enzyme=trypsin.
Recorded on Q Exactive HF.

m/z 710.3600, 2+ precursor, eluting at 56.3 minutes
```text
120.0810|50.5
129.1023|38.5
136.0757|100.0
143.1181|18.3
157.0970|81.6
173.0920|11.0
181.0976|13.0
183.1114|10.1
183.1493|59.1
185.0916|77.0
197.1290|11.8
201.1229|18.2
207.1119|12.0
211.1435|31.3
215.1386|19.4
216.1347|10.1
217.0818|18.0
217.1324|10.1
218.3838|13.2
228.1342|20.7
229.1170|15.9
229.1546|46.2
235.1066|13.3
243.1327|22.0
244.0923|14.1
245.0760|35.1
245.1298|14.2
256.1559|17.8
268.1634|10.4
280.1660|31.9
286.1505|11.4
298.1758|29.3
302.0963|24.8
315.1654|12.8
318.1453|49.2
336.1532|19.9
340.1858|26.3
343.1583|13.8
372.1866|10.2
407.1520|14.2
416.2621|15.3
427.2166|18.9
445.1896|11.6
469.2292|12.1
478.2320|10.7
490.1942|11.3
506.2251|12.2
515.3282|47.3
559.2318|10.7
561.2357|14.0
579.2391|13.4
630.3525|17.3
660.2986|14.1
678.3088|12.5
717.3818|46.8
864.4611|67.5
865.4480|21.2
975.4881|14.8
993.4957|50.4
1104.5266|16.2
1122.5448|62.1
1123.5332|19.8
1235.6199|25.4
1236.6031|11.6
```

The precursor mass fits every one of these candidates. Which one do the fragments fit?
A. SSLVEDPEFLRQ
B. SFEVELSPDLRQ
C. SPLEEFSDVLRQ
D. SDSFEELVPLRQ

C. Tally of matched b and y ions: 1 for A, 2 for B, 11 for C and 1 for D.

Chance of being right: 99%
Marked peaks: a2+ at 157.0970 | b2+ at 185.0916 | y7+ at 864.4611 | y9+ at 1122.5448 | int. PL-CO at 183.1493 | imm F at 120.0810 | y8+ at 993.4957 | y4+ at 515.3282 | y6+ at 717.3818 | b3-H2O+ at 280.1660 | int. PL at 211.1435 | b3+ at 298.1758 | int. PLE at 340.1858 | y10+ at 1235.6199 | int. LE at 243.1327 | int. LE-CO at 215.1386 | b4+ at 427.2166 | y5+ at 630.3525 | y9-H2O+ at 1104.5266 | y3+ at 416.2621 | y8-H2O+ at 975.4881 | int. FS at 235.1066 | int. PLEE at 469.2292 | int. FS-CO at 207.1119 | y2-NH3+ at 286.1505